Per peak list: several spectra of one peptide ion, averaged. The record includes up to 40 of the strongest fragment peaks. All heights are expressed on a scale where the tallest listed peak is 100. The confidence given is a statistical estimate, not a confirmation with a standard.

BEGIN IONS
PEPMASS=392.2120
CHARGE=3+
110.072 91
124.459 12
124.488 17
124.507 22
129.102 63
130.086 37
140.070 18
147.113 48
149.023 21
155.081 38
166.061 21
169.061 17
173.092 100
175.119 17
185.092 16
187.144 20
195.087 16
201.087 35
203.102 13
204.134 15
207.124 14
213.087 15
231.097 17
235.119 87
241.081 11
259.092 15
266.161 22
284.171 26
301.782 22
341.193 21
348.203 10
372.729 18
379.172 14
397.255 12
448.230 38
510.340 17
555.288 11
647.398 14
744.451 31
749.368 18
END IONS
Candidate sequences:
1) AEETPHLIHK 0.99
Modified residues: none
Residues whose order the peaks leave open: A1-E2, E3-T4
Fragment annotation: y1 147.11; y2 284.17; y3 397.26; y4 510.34; y5 647.40; y6 744.45; y6 2+ 372.73; b2 201.09; y1-H2O 129.10; y1-NH3 130.09; y2-H2O 266.16; a2 173.09; internal-ET-CO 203.10; internal-PH-CO 207.12; internal-ET-H2O 213.09; internal-ET 231.10; internal-PH 235.12; internal-EE-H2O 241.08; internal-EE 259.09; internal-PHL 348.20; imm. H 110.07

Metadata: The sample derives from Escherichia coli. For these spectra the fragmentation method was HCD.